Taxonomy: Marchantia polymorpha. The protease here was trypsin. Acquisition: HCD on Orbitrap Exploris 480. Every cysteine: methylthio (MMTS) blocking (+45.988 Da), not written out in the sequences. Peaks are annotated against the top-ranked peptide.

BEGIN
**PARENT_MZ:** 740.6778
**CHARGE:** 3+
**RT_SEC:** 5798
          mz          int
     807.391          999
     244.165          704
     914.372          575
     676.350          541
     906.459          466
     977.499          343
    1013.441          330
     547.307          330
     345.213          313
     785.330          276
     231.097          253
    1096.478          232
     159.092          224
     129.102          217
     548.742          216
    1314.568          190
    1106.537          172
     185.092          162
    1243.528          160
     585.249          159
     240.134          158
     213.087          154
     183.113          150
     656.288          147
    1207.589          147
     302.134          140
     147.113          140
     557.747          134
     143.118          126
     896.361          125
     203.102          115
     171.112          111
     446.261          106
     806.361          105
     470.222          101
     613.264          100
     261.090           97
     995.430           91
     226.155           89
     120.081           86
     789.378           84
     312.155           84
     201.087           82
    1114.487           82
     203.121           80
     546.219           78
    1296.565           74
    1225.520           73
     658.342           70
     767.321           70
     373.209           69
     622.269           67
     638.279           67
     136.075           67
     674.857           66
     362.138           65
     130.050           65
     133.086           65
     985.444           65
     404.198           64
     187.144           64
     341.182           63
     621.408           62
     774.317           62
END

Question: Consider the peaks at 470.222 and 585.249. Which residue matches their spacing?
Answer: The gap equals 115.027 and corresponds to aspartate (D), which has a residue mass of 115.027.

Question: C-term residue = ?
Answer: It is lysine (K).

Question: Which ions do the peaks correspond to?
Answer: 129.102 -> y1-H2O, 143.118 -> AV-CO internal, 147.113 -> y1, 171.112 -> AV internal, 185.092 -> TT-H2O internal, 201.087 -> AE internal, 203.102 -> TT internal, 213.087 -> TE-H2O internal, 226.155 -> y2-H2O, 231.097 -> TE internal, 240.134 -> b2, 244.165 -> y2, 261.090 -> ME internal, 302.134 -> TEA internal, 341.182 -> b3, 345.213 -> y3, 362.138 -> MET internal, 404.198 -> y7 2+, 446.261 -> y4, 470.222 -> b4, 547.307 -> y5, 548.742 -> b10-H2O 2+, 557.747 -> b10 2+, 585.249 -> b5, 613.264 -> b11-H2O 2+, 622.269 -> b11 2+, 638.279 -> b6-H2O, 656.288 -> b6, 658.342 -> y6-H2O, 676.350 -> y6, 767.321 -> b7-H2O, 785.330 -> b7, 789.378 -> y7-H2O, 807.391 -> y7, 896.361 -> b8-H2O, 906.459 -> y8, 914.372 -> b8, 977.499 -> y9, 985.444 -> a9, 995.430 -> b9-H2O, 1013.441 -> b9, 1096.478 -> b10-H2O, 1106.537 -> y10, 1114.487 -> b10, 1207.589 -> y11, 1225.520 -> b11-H2O, 1243.528 -> b11, 1296.565 -> b12-H2O, 1314.568 -> b12

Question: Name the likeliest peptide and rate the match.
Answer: {"[Gln->pyro-Glu]-QKTEDAEEVTEAVMETTTPK": "almost certain"}

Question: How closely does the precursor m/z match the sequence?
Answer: Taking 740.6790 as the calculated m/z, the error equals -1.6 ppm.

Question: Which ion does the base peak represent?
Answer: m/z 807.391 is assigned as y7, that is, the last 7 residues (METTTPK), charge 1+.

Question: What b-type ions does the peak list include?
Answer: b2, b3, b4, b5, b6, b7, b8, b9, b10, b11 and b12.